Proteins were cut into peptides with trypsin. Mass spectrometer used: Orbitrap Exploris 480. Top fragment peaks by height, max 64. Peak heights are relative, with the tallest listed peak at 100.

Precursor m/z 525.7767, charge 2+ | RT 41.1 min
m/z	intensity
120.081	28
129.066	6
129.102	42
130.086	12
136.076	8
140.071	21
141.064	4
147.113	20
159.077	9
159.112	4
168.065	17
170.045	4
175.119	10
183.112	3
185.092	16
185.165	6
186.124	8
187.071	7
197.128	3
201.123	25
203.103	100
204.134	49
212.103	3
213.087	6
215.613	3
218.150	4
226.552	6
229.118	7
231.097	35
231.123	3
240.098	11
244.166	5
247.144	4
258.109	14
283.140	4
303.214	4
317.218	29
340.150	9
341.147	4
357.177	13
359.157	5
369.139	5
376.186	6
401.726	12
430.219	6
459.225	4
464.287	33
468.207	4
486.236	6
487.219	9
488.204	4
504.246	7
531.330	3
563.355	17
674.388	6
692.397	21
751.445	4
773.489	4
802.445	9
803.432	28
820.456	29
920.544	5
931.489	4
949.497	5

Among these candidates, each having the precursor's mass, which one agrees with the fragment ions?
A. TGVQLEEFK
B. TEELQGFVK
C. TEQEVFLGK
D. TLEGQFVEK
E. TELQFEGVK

C

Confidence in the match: 0.99
Fragment matches: 120.08 -> immonium F, 129.10 -> y1-H2O, 130.09 -> y1-NH3, 147.11 -> y1, 186.12 -> y2-H2O, 201.12 -> internal EV-CO, 203.10 -> a2, 204.13 -> y2, 213.09 -> b2-H2O, 229.12 -> internal EV, 231.10 -> b2, 240.10 -> internal EQ-H2O, 247.14 -> internal VF, 258.11 -> internal EQ, 317.22 -> y3, 341.15 -> b3-H2O, 357.18 -> internal QEV, 359.16 -> b3, 376.19 -> internal EVF, 401.73 -> y7-H2O++, 464.29 -> y4, 488.20 -> b4, 504.25 -> internal QEVF, 563.36 -> y5, 674.39 -> y6-H2O, 692.40 -> y6, 802.45 -> y7-H2O, 803.43 -> y7-NH3, 820.46 -> y7, 931.49 -> y8-H2O, 949.50 -> y8